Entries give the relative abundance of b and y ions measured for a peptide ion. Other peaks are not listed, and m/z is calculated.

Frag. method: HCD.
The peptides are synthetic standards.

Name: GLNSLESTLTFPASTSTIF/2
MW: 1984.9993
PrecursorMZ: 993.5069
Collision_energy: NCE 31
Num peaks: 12
166.086 18 y1
171.113 64 b2
279.170 42 y2
285.156 67 b3
372.188 100 b4
485.272 49 b5
614.314 34 b6
701.346 24 b7
802.394 29 b8
823.420 44 y8
915.478 19 b9
1163.594 42 b11

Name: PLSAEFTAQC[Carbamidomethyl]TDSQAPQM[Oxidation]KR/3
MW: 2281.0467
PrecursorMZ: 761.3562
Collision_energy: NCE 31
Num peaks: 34
175.119 22 y1
211.144 76 b2
298.176 43 b3
303.214 8 y2
338.184 22 y5(2+)
369.213 13 b4
373.703 10 y6(2+)
450.249 7 y3
481.248 15 y8(2+)
498.256 22 b5
578.308 5 y4
645.324 18 b6
669.300 12 y11(2+)
675.361 100 y5
733.330 15 y12(2+)
746.398 44 y6
768.848 25 y13(2+)
817.409 10 b8
819.372 28 y14(2+)
874.456 12 y7
892.906 32 y15(2+)
945.468 11 b9
957.428 24 y16(2+)
961.488 38 y8
992.946 18 y17(2+)
1036.462 78 y18(2+)
1076.515 12 y9
1093.004 19 y19(2+)
1177.563 15 y10
1321.573 7 b12
1337.594 18 y11
1465.652 9 y12
1536.663 6 b14
1536.689 6 y13

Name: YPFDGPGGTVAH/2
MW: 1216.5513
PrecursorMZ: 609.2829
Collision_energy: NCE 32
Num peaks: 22
156.077 100 y1
227.114 40 y2
261.123 31 b2
319.666 7 y7(2+)
326.182 10 y3
348.177 4 y8(2+)
408.192 6 b3
427.230 6 y4
479.225 4 y10(2+)
484.251 7 y5
523.219 17 b4
527.751 92 y11(2+)
541.273 10 y6
580.240 4 b5
638.326 34 y7
695.347 66 y8
810.374 62 y9
892.384 6 b9
957.442 52 y10
991.452 6 b10
1054.495 10 y11
1062.489 5 b11

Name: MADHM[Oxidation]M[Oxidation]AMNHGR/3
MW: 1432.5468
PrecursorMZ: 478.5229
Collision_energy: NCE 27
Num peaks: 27
175.119 11 y1
185.103 17 y3(2+)
203.085 24 b2
232.140 28 y2
242.125 7 y4(2+)
301.607 6 b5(2+)
307.645 7 y5(2+)
318.112 13 b3
343.164 5 y6(2+)
369.199 33 y3
375.124 13 b6(2+)
410.643 17 b7(2+)
416.681 7 y7(2+)
455.171 8 b4
483.242 79 y4
490.199 16 y8(2+)
558.728 52 y9(2+)
602.206 9 b5
614.283 28 y5
616.242 46 y10(2+)
651.760 100 y11(2+)
685.320 12 y6
749.242 3 b6
820.279 13 b7
832.355 10 y7
951.319 5 b8
979.391 8 y8

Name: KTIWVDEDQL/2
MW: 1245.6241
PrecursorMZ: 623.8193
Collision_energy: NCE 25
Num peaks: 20
132.102 32 y1
230.150 9 b2
260.160 17 y2
343.234 44 b3
372.208 1 b6(2+)
375.187 9 y3
436.729 4 b7(2+)
494.243 21 b8(2+)
504.230 3 y4
529.313 41 b4
558.272 18 b9(2+)
619.257 18 y5
628.382 100 b5
718.325 9 y6
743.409 24 b6
872.451 29 b7
904.405 13 y7
987.478 50 b8
1017.489 2 y8
1115.537 40 b9

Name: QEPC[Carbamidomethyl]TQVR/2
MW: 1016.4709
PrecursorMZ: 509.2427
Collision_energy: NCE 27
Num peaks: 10
175.119 4 y1
258.108 13 b2
274.187 4 y2
355.161 1 b3
380.692 100 y6(2+)
402.246 4 y3
503.294 8 y4
663.324 6 y5
760.377 65 y6
889.420 2 y7

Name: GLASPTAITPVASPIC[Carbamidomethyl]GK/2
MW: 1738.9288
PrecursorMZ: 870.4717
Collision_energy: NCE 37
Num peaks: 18
171.113 46 b2
204.134 5 y2
242.150 29 b3
329.182 12 b4
364.165 64 y3
477.249 6 y4
527.282 3 b6
574.302 100 y5
598.320 7 b7
661.334 37 y6
732.371 33 y7
831.439 6 y8
928.492 70 y9
1029.540 34 y10
1142.624 11 y11
1213.661 3 y12
1314.709 4 y13
1411.761 6 y14

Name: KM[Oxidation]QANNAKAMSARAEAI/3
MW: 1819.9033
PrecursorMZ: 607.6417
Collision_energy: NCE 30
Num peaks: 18
132.102 10 y1
352.163 13 b6(2+)
487.248 31 b9(2+)
524.284 19 y10(2+)
552.768 11 b10(2+)
589.276 11 b5
673.846 7 y13(2+)
703.319 16 b6
709.364 15 y14(2+)
717.389 42 y7
773.394 32 y15(2+)
774.356 34 b7
809.893 12 b15(2+)
846.911 39 y16(2+)
848.429 50 y8
902.451 8 b8
919.467 100 y9
1047.562 15 y10

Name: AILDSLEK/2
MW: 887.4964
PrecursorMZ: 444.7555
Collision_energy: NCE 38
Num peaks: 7
147.113 100 y1
185.128 54 b2
276.155 43 y2
389.239 19 y3
476.271 52 y4
591.298 43 y5
704.383 76 y6

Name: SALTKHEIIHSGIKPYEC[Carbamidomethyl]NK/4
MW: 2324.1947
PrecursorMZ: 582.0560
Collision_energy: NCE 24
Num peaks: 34
131.081 42 y2(2+)
147.113 29 y1
159.076 36 b2
272.160 15 b3
373.208 14 b4
384.206 21 b7(2+)
405.676 80 y6(2+)
421.186 8 y3
440.748 28 b8(2+)
444.884 55 y11(3+)
482.578 26 y12(3+)
497.290 25 b9(2+)
505.960 19 b14(3+)
520.273 25 y13(3+)
554.776 40 y9(2+)
563.287 68 y14(3+)
565.819 50 b10(2+)
592.665 17 b16(3+)
598.292 75 y10(2+)
608.974 82 y15(3+)
637.846 13 b12(2+)
651.672 29 y16(3+)
666.822 81 y11(2+)
685.354 100 y17(3+)
694.388 40 b13(2+)
723.049 88 y18(3+)
758.436 39 b14(2+)
767.405 18 b7
779.906 12 y13(2+)
810.345 38 y6
844.427 14 y14(2+)
880.489 14 b8
912.957 11 y15(2+)
993.573 13 b9